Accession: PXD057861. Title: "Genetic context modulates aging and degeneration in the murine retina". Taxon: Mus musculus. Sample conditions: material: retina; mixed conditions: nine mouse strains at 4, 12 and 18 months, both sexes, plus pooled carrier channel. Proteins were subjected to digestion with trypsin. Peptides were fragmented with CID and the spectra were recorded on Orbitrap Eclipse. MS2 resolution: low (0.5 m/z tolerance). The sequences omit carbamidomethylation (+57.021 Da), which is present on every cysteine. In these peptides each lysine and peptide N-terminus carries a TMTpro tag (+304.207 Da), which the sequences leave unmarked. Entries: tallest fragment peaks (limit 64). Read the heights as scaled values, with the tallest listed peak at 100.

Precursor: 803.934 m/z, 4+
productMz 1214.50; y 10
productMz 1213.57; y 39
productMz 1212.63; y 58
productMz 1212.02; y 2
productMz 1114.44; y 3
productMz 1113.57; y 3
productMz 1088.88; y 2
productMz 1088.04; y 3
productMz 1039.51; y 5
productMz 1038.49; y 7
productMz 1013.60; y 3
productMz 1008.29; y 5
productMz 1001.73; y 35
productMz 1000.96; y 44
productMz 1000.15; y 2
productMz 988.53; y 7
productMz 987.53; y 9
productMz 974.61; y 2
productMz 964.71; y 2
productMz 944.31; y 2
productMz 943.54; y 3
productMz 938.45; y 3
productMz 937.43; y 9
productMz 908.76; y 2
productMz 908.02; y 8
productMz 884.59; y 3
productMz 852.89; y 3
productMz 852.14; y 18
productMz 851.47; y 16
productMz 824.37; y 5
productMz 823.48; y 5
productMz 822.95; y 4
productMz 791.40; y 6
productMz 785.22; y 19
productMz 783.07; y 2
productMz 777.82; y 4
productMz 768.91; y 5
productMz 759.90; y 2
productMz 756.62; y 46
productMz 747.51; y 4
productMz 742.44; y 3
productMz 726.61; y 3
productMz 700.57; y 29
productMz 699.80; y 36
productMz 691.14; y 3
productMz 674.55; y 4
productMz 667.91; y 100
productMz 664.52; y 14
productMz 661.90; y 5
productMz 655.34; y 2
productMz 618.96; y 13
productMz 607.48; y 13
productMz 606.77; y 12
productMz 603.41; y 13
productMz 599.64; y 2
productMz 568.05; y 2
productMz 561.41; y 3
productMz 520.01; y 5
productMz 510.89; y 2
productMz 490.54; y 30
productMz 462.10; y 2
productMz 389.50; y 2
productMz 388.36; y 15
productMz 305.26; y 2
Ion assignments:
mz,ion
561.41,y4
606.77,y10^2
664.52,b9^2
699.80,b10^2
756.62,b11^2
785.22,b12^2
791.40,y6
822.95,y11^2
824.37,b5
851.47,y12^2
908.02,y13^2
937.43,b6
938.45,b6+i
943.54,y14^2
987.53,y8
1000.96,b13^2
1008.29,y15^2
1038.49,b7
1039.51,b7+i
1088.04,y16^2
1113.57,b15^2
1212.63,y10
1213.57,y10+i
Leading candidate: GDAFELTCEAIGKPQPVMVTWVR [0.99]
Modifications: only the fixed ones
Calculated monoisotopic mass: 3211.7019 Da
From protein: Cell adhesion molecule 1 (Cadm1, Q8R5M8)
Position in protein: 263-285
Measured neutral mass: 3211.707 Da
Termini: one end was not made by the enzyme
Order not shown by the fragments: G1-E5, P14-Q15, P16-V17, M18-V19, T20-R23